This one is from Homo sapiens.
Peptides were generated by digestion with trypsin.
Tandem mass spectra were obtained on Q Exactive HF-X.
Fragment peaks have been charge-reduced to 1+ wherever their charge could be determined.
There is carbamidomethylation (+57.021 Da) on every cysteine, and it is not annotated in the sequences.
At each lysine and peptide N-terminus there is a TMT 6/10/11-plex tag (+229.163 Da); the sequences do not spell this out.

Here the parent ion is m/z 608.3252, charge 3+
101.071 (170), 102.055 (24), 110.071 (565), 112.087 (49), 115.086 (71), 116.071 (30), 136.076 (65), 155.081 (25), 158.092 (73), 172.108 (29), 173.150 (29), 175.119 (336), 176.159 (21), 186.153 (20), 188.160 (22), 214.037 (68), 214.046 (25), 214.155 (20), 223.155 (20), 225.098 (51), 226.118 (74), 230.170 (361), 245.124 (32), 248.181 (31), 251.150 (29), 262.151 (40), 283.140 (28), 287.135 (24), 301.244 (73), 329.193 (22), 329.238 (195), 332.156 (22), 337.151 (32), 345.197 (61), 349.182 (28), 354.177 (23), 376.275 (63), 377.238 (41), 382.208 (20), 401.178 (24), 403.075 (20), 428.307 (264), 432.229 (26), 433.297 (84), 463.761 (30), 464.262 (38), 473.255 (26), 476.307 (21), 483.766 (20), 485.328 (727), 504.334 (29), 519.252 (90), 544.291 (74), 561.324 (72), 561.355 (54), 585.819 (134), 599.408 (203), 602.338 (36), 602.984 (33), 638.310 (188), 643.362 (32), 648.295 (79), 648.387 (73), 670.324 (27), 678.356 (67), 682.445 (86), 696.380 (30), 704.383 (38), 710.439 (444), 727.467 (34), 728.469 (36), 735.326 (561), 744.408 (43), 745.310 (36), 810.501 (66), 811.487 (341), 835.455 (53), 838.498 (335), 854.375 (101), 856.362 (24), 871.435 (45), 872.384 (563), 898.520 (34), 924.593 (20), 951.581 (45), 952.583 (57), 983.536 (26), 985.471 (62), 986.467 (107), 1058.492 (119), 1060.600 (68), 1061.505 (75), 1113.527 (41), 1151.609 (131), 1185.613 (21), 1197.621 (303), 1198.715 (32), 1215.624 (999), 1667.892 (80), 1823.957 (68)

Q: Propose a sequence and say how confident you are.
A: VVGPQQLHSETNER
Posterior probability: 0.99
Not ruled out: none found

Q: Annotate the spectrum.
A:
101.071 imm. Q
102.055 imm. E
110.071 imm. H
112.087 imm. R-NH3
155.081 int(GP)
158.092 y1-NH3
175.119 y1
223.155 int(LH-CO)
225.098 int(HS)
226.118 int(PQ)
230.170 whole tag
251.150 int(LH)
283.140 int(GPQ)
287.135 y2-NH3
301.244 a1
329.238 b1
354.177 int(PQQ)
382.208 int(VGPQ)
401.178 y3-NH3
428.307 b2
485.328 b3
519.252 y4
648.295 y5
682.445 a5
710.439 b5
735.326 y6
810.501 a6
838.498 b6
854.375 y7-H2O
872.384 y7
951.581 b7
985.471 y8
1113.527 y9

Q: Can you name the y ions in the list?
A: y1, y4, y5, y6, y7, y8 and y9.

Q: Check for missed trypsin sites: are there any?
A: None present.

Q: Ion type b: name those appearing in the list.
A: b1, b2, b3, b5, b6 and b7.